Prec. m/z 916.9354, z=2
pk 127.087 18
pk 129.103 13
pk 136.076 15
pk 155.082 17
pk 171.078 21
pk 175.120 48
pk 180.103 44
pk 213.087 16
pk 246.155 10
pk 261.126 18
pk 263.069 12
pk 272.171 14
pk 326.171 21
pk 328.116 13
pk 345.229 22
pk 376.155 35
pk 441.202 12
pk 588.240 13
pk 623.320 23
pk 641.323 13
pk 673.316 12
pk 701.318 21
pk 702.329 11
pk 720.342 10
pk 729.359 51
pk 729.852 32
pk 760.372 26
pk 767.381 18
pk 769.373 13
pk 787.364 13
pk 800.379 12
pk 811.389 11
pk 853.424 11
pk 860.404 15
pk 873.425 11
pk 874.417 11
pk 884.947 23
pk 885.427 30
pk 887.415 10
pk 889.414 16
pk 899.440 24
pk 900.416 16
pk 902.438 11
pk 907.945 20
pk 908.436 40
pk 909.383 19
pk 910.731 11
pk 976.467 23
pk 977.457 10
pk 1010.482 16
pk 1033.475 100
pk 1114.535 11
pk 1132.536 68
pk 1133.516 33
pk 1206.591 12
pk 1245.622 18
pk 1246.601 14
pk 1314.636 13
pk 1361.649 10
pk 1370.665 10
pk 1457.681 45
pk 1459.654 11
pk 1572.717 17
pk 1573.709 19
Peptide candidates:
  IM(+15.99)DPN(+0.98)IVGSEHYDVAR [98%]
Modified residues: oxidation on M2 and deamidation on N5; Molecular formula: C78H121N21O28S; Explained intensity: 52%; Backbone bonds with an ion: 12 of 15; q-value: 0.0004; Species: Homo sapiens; Precursor neutral mass: 1831.856 Da
Assignments: y1 175.120, y2 246.155, y3 345.229, y5 623.320, y6 760.372, y7 889.414, y8 976.467, y9 1033.475, y10 1132.536, y11 1245.622, y13 1457.681, y13++ 729.359, y14 1572.717, b2 261.126, b3 376.155, b5 588.240, b6 701.318, b7 800.379, y10-H2O 1114.535, y13-H2O++ 720.342, int. DP 213.087, int. M(+15.99)D 263.069, int. PN(+0.98)I 326.171, int. DPN(+0.98) 328.116, immonium Y 136.076, y14 M+1 1573.709

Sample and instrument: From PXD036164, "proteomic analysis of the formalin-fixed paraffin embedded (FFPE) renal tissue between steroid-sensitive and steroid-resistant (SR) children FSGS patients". The material is from Homo sapiens. Sample conditions: material: kidney biopsy, formalin-fixed paraffin-embedded; clinical group: focal segmental glomerulosclerosis (children). The digest was prepared with trypsin. Spectra were recorded on Q Exactive HF using HCD fragmentation.